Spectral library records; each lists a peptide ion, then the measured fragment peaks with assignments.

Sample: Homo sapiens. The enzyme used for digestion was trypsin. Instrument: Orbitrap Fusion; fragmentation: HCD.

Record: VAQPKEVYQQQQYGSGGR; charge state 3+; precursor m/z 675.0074
129.10 ... 155
136.08 ... 207 immonium Y
143.12 ... 117 a2
171.11 ... 194 b2
173.41 ... 865
257.12 ... 119 internal QQ
289.16 ... 96 y3
299.17 ... 265 b3
353.67 ... 91 y7-H2O++
368.16 ... 93
376.20 ... 122 y4
417.08 ... 101
417.70 ... 125 y8-H2O++
433.21 ... 570 y5
476.07 ... 300
545.75 ... 134 y10-H2O++
546.13 ... 218
596.28 ... 1000 y6
617.33 ... 119 internal PKEVY
646.36 ... 165
647.17 ... 111
650.33 ... 138 b11++
707.31 ... 148 y7-NH3
714.37 ... 105 b12++
724.34 ... 641 y7
745.39 ... 251 internal PKEVYQ
752.43 ... 266 b7
835.37 ... 139 y8-NH3
852.39 ... 453 y8
854.41 ... 194 y15-NH3++
854.91 ... 252 y15-NH3++ M+1
862.92 ... 434 y15++
873.44 ... 231
915.49 ... 221 b8
918.44 ... 126 y16-NH3++
973.48 ... 164
980.45 ... 279 y9
1001.50 ... 190
1043.55 ... 211 b9
1171.60 ... 118 b10
Reliability: 99%

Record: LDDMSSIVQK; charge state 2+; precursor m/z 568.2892
110.07 ... 152
120.08 ... 163
129.10 ... 176 y1-H2O
136.08 ... 134
143.12 ... 134
147.11 ... 146 y1
173.09 ... 244
173.41 ... 337
175.12 ... 138
201.09 ... 355
201.12 ... 228 a2
224.14 ... 112
229.12 ... 221 b2
232.14 ... 132
272.12 ... 120
288.20 ... 112
344.14 ... 234 b3
362.18 ... 154
447.27 ... 502
550.32 ... 87
551.32 ... 193
558.83 ... 745
559.33 ... 1000
574.35 ... 91 y5
643.39 ... 293
661.39 ... 268 y6
664.40 ... 116
694.33 ... 122
735.44 ... 250
756.47 ... 358
758.38 ... 91
792.43 ... 133 y7
859.48 ... 129
864.48 ... 127
893.53 ... 448
903.45 ... 108
907.45 ... 368 y8
935.52 ... 382
964.47 ... 146
1022.48 ... 360 y9
Reliability: 99%